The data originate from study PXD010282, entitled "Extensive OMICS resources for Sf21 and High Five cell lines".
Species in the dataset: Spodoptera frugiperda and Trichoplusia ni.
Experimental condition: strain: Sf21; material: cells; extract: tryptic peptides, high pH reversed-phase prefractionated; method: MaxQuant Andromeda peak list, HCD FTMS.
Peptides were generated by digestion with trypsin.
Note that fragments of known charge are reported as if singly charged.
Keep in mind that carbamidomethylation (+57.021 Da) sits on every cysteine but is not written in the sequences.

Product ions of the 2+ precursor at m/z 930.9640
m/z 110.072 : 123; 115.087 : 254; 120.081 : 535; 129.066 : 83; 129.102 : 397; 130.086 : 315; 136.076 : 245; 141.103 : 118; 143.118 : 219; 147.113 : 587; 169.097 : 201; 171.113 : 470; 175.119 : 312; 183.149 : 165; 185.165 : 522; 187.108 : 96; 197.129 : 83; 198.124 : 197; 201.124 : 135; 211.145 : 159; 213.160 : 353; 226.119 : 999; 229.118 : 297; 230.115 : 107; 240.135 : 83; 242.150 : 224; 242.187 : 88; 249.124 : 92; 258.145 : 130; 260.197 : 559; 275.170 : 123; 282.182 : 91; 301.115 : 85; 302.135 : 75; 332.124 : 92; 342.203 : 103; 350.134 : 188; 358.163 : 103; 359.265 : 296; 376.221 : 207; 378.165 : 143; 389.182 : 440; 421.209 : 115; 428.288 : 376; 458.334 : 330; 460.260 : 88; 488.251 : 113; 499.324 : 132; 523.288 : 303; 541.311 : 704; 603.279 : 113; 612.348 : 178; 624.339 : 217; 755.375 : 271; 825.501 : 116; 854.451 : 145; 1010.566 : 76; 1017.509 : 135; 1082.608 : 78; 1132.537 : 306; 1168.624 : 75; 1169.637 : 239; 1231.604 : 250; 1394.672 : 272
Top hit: VAAPQYVDYVMTFTQK (prob. 0.99)
Modifications: none | Precursor mass error: +0.4 ppm | Bonds covered: 13 of 15 | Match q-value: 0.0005 | Order not fixed by the main ion series: V1-A2, P4-Q5
Peak assignments:
imm(F): 120.081
y1-H2O: 129.102
y1-NH3: 130.086
imm(Y): 136.076
a2: 143.118
y1: 147.113
b2: 171.113
int. AAP: 240.135
b3: 242.150
y2-NH3: 258.145
y2: 275.170
y3: 376.221
int. YVD: 378.165
int. PQY: 389.182
int. PQYV: 488.251
y4: 523.288
int. PQYVD: 603.279
y5: 624.339
y6: 755.375
y7: 854.451
y8: 1017.509
y9: 1132.537
y10: 1231.604
y11: 1394.672